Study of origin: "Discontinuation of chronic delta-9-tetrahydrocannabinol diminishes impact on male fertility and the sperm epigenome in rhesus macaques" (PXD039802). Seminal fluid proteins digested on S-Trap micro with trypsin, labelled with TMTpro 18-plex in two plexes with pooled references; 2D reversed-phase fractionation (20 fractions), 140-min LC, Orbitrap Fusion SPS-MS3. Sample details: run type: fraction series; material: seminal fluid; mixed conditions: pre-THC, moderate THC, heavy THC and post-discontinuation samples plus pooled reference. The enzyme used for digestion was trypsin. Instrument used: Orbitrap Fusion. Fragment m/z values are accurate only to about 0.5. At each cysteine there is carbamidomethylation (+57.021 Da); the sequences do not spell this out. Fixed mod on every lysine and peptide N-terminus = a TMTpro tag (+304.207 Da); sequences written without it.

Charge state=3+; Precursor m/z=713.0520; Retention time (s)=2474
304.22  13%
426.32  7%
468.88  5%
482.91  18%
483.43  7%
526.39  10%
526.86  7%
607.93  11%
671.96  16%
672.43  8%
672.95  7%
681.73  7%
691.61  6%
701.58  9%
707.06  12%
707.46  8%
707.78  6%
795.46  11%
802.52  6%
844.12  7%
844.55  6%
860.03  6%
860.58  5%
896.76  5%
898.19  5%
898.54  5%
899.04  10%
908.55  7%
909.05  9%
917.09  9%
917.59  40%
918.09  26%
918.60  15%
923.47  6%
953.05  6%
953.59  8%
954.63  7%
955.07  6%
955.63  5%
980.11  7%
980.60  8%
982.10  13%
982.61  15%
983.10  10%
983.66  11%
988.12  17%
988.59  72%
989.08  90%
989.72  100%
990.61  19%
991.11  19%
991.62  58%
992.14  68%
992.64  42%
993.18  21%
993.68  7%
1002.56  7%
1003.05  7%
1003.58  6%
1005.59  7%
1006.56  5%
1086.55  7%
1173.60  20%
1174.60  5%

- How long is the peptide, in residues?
  13 residues.

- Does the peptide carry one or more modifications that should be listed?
  The answer is no.

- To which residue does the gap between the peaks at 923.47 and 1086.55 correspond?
  Spacing 163.08 -> tyrosine (Y), residue mass 163.06.

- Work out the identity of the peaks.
  - y2+, 304.22
- y7+, 795.46
- y8+, 923.47
- y9+, 1086.55
- y10+, 1173.60
- y12++, 860.03
- b2++, 426.32
- b3++, 482.91
- b4++, 526.39
- b5++, 607.93
- b6++, 671.96
- b9++, 802.52
- b11++, 917.59
- b12++, 982.10
- y10+ 13C, 1174.60

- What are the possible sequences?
  NKISYQSSSTEER
Chance of being right: 0.99

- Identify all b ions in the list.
  b2, b3, b4, b5, b6, b9, b11 and b12.

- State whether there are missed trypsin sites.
  1 missed: after K2.

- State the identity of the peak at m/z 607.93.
  Identity of m/z 607.93: b5++ - the first 5 residues (NKISY), charge 2+.